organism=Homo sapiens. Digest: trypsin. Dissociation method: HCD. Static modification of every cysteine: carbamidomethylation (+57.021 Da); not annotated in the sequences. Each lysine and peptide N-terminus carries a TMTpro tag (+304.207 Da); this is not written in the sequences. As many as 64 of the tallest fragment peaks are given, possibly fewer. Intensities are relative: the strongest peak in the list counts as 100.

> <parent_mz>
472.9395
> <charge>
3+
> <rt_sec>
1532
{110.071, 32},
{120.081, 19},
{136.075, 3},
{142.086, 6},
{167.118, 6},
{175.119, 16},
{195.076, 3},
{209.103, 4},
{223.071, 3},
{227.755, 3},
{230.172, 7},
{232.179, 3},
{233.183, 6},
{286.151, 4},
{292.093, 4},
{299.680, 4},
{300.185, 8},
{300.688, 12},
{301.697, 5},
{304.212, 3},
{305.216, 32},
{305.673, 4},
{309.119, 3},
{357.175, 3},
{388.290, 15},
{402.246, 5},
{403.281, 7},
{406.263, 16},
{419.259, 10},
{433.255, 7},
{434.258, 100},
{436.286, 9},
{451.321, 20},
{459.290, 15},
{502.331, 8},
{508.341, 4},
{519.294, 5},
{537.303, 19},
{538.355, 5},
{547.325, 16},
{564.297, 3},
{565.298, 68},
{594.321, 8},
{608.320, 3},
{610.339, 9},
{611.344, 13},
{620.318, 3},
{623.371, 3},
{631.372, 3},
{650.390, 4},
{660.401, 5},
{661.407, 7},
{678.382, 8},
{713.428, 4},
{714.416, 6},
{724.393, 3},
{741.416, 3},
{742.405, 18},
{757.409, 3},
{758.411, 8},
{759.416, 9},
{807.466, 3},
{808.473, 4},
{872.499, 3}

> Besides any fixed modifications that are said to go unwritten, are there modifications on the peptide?
Nope.

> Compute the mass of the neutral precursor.
1415.797 Da, the result of (m/z minus 1.00728) times 3.

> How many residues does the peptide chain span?
9 residues long.

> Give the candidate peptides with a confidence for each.
NQLFHAVQR (near certain)

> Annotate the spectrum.
110.071 -> immonium H; 120.081 -> immonium F; 175.119 -> y1; 286.151 -> y2-17; 305.216 -> cleaved tag; 305.673 -> y5^2; 402.246 -> y3; 419.259 -> b1; 547.325 -> b2; 610.339 -> y5; 660.401 -> b3; 757.409 -> y6; 807.466 -> b4

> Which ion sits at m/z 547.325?
The ion b2 gives the peak at m/z 547.325; it corresponds to the first 2 residues (NQ), charge 1+.